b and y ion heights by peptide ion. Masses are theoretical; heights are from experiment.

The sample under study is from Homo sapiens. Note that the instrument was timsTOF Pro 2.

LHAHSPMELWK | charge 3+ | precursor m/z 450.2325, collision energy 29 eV
251.150	38	b2
322.169	40	b6^2
322.187	88	b3
333.192	46	y2
514.255	100	y8^2
575.319	95	y4
643.331	62	b6
706.359	62	y5
890.444	43	y7

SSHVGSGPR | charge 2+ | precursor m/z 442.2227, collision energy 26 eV
312.130	23	b3
329.193	8	y3
411.199	3	b4
416.225	11	y4
468.220	3	b5
473.247	100	y5
572.315	90	y6
612.274	14	b7
709.374	15	y7
796.406	8	y8

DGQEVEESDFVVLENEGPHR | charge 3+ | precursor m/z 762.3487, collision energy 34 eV
301.114	74	b3
312.178	42	y2
409.231	31	y3
430.157	98	b4
466.252	48	y4
525.770	49	y9^2
529.225	98	b5
575.304	66	y10^2
595.295	19	y5
648.838	12	y11^2
706.352	23	y12^2
709.338	56	y6
749.868	65	y13^2
814.389	65	y14^2
838.380	29	y7
874.342	19	b8
878.910	100	y15^2
928.445	48	y16^2
951.464	21	y8
992.966	31	y17^2
1050.533	41	y9
1149.601	23	y10
1334.575	18	b12

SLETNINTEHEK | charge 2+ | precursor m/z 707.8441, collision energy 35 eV
330.166	27	b3
413.214	25	y3
431.214	30	b4
542.257	29	y4
643.305	100	y5
757.348	29	y6

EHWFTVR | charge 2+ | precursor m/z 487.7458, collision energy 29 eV
267.109	28	b2
274.187	10	y2
375.235	11	y3
453.188	9	b3
522.303	30	y4
600.257	12	b4
701.304	3	b5
708.383	100	y5
845.442	5	y6

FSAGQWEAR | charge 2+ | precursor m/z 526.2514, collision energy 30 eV
235.108	14	b2
246.156	12	y2
306.145	12	b3
363.166	29	b4
375.199	29	y3
491.225	8	b5
561.278	100	y4
677.304	8	b6
689.337	15	y5
746.358	93	y6
817.395	84	y7
904.427	62	y8

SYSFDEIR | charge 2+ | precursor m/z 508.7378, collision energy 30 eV
251.103	10	b2
288.203	15	y2
338.135	10	b3
417.246	14	y3
532.273	37	y4
679.341	28	y5
729.273	5	b6
766.373	100	y6
929.436	1	y7

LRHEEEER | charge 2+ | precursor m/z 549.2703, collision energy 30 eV
304.162	52	y2
407.251	25	b3
433.204	27	y3
536.294	38	b4
562.247	32	y4
665.337	22	b5
691.289	73	y5
794.379	26	b6
828.348	100	y6
923.422	56	b7

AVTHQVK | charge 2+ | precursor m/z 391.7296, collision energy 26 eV
374.240	92	y3
409.219	27	b4
511.299	75	y4
537.278	39	b5
612.346	100	y5
636.346	31	b6
711.415	35	y6

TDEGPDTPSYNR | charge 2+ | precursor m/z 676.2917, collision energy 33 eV
346.124	98	b3
615.226	20	b6
636.310	100	y5
716.273	95	b7
737.358	45	y6
852.385	59	y7
949.437	70	y8
1006.459	43	y9

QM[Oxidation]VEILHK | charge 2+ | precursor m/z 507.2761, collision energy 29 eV
276.101	27	b2
284.172	32	y2
375.170	22	b3
397.256	51	y3
504.212	21	b4
510.340	42	y4
617.296	5	b5
639.382	100	y5
738.451	54	y6
885.486	27	y7

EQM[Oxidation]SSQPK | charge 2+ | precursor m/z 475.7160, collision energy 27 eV
244.166	55	y2
258.108	21	b2
459.256	41	y4
546.288	100	y5
693.324	22	y6

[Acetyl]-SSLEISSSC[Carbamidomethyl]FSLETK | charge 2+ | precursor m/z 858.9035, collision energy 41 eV
330.166	51	b3
459.209	100	b4
572.293	18	b5
659.325	8	b6
971.450	8	y8
1058.482	8	y9
1145.514	8	y10
1258.598	20	y11